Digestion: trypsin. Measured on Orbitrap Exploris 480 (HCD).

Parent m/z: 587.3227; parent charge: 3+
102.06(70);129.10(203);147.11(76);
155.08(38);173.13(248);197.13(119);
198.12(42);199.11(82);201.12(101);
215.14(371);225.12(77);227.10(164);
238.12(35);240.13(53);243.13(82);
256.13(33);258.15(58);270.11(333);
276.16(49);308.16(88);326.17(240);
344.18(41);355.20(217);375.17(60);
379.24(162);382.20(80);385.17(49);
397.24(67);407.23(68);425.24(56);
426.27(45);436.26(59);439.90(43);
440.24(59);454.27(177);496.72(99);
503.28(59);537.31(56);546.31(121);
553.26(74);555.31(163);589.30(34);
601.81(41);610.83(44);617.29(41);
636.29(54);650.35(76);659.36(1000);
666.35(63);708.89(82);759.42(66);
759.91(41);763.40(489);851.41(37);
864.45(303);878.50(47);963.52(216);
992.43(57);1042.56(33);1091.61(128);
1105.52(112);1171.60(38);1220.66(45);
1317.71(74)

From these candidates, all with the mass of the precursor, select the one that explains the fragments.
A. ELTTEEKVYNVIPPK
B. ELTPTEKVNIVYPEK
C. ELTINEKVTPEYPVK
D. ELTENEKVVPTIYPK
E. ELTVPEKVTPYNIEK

E - ELTVPEKVTPYNIEK. b and y ions matched in the spectrum: 5 for A, 6 for B, 5 for C, 7 for D and 18 for E.

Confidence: very high, 99%
Assigned peaks:
| m/z | ion |
|---|---|
| 102.06 | a1 |
| 129.10 | y1-H2O |
| 147.11 | y1 |
| 173.13 | internal TV-CO |
| 197.13 | internal VP |
| 199.11 | internal TP |
| 201.12 | internal TV |
| 215.14 | a2 |
| 225.12 | b2-H2O |
| 227.10 | internal PE |
| 243.13 | b2 |
| 258.15 | y2-H2O |
| 276.16 | y2 |
| 326.17 | b3-H2O |
| 344.18 | b3 |
| 355.20 | internal PEK |
| 375.17 | internal PYN |
| 382.20 | y6^2 |
| 425.24 | b4-H2O |
| 426.27 | internal KVTP |
| 440.24 | b8-NH3^2 |
| 454.27 | internal VPEK |
| 503.28 | y4 |
| 537.31 | y9-H2O^2 |
| 546.31 | y9^2 |
| 555.31 | internal PEKVT |
| 610.83 | y10^2 |
| 617.29 | internal PYNIE |
| 650.35 | y11-H2O^2 |
| 659.36 | y11^2 |
| 666.35 | y5 |
| 708.89 | y12^2 |
| 759.42 | y13^2 |
| 763.40 | y6 |
| 864.45 | y7 |
| 878.50 | b8-H2O |
| 963.52 | y8 |
| 1091.61 | y9 |
| 1220.66 | y10 |
| 1317.71 | y11 |